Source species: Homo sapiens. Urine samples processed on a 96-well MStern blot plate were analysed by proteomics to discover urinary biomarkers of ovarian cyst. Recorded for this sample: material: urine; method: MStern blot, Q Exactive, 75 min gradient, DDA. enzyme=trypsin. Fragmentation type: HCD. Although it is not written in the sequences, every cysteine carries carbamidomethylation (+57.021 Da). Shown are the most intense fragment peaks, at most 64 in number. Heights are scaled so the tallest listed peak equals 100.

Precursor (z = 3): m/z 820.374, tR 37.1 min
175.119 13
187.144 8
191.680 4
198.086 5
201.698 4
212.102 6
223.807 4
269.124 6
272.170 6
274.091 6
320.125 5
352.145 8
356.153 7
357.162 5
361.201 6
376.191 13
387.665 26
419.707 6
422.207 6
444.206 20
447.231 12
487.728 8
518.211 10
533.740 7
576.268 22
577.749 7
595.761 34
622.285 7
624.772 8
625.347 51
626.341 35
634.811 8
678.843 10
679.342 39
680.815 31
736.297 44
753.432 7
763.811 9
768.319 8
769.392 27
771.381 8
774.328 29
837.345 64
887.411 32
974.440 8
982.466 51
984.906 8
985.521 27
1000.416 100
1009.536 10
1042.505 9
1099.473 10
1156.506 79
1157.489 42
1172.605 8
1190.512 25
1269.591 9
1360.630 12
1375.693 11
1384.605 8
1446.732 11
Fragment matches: y1 = 175.119 | y3 = 376.191 | y4 = 447.231 | y5 = 576.268 | y6 = 736.297 | y7 = 837.345 | y8 = 1000.416 | y9 = 1099.473 | y10 = 1156.506 | y11 = 1269.591 | y12 = 1384.605 | b5 = 518.211 | b7^2 = 352.145 | b8 = 774.328 | b8^2 = 387.665 | b9 = 887.411 | b9^2 = 444.206 | b10 = 974.440 | b10^2 = 487.728 | b12 = 1190.512 | b12^2 = 595.761 | b14 = 1360.630 | b14^2 = 680.815
Proposed peptide: GHAHDGQALSTDLGVYTCEASNR [0.99]
Calculated monoisotopic mass: 2458.0931 Da
Share of listed intensity explained: 56%
Backbone bonds with an ion: 16 of 22